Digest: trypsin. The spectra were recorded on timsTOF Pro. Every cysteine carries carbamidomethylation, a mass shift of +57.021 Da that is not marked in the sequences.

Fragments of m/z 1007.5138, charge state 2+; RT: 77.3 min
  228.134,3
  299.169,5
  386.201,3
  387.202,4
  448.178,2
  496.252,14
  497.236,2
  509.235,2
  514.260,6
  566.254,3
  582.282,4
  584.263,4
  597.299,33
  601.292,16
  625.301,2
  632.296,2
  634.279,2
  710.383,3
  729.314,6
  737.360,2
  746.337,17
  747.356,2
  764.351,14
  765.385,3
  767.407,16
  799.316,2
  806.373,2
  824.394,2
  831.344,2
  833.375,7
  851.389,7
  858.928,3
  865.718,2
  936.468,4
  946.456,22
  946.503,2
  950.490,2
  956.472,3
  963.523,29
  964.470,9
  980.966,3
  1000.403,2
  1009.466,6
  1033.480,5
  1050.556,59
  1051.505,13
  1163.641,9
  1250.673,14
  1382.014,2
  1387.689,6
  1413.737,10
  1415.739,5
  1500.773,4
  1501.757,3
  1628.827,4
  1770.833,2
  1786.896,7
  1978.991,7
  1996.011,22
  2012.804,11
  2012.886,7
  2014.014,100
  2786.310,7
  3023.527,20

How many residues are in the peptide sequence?
18 residues in total.

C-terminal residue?
The residue is lysine (K).

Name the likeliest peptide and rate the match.
NLASQSYSISPVGITYWK
Conf.: 0.99

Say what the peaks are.
b2 228.134 | b3 299.169 | b4 386.201 | y3 496.252 | b5-NH3 497.236 | b5 514.260 | b6-NH3 584.263 | y4 597.299 | b6 601.292 | y5 710.383 | b7-H2O 746.337 | b7 764.351 | y6 767.407 | b8-H2O 833.375 | b8 851.389 | b9-H2O 946.456 | y8-NH3 946.503 | y17^2+ 950.490 | y8 963.523 | b9 964.470 | b10-H2O 1033.480 | y9 1050.556 | b10 1051.505 | y10 1163.641 | y11 1250.673 | y12 1413.737 | y13 1500.773 | b15-NH3 1501.757 | y14 1628.827 | y16 1786.896 | precursor 2014.014

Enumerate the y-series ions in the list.
y3, y4, y5, y6, y8, y9, y10, y11, y12, y13, y14, y16 and y17.

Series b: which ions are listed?
b2, b3, b4, b5, b6, b7, b8, b9 and b10.

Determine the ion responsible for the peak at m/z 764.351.
m/z 764.351 is assigned as b7, that is, the first 7 residues (NLASQSY), charge 1+.

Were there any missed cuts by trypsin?
Zero.